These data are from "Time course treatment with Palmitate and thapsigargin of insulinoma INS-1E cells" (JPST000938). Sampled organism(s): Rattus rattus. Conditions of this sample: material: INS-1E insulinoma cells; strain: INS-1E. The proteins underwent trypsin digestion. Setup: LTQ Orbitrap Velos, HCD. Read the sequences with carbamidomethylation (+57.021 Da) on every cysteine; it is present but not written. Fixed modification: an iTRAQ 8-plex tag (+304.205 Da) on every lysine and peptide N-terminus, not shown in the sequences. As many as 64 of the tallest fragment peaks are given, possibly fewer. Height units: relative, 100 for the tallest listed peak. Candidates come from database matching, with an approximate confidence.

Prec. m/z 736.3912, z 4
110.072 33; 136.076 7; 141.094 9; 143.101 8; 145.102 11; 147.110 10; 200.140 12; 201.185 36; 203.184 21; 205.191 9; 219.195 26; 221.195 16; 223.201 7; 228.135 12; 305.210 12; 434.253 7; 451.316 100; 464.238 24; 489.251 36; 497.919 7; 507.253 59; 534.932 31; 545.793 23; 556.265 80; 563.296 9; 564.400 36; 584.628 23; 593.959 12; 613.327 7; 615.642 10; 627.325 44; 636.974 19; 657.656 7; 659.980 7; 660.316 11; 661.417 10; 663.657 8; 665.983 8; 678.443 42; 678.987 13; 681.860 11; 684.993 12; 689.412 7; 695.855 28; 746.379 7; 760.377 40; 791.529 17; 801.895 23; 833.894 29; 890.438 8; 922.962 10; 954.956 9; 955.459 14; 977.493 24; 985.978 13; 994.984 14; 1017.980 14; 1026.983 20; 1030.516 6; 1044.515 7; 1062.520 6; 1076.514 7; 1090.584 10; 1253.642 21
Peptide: TREGNDLYHEM[Oxidation]IESGVINLK, probability 99%
Precursor error: -2.4 ppm
Bond coverage: 14 of 19
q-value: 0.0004
Measured neutral mass: 2941.536 Da
Stretches of unproven order: T1-D6
Marked peaks: 110.072 is immonium H; 136.076 is immonium Y; 200.140 is internal-IN-CO; 228.135 is internal-IN; 305.210 is whole tag; 451.316 is y1; 464.238 is b9³⁺; 489.251 is b6²⁺; 507.253 is b10³⁺; 545.793 is b7²⁺; 556.265 is b11³⁺; 564.400 is y2; 593.959 is b12³⁺; 627.325 is b8²⁺; 636.974 is b13³⁺; 661.417 is y3-NH3; 665.983 is b14³⁺; 678.443 is y3; 684.993 is b15³⁺; 695.855 is b9²⁺; 760.377 is b10²⁺; 791.529 is y4; 833.894 is b11²⁺; 890.438 is b12²⁺; 954.956 is b13²⁺; 955.459 is b13²⁺ M+1; 977.493 is b6; 1017.980 is b15-H2O²⁺; 1026.983 is b15²⁺; 1076.514 is b16²⁺; 1090.584 is b7; 1253.642 is b8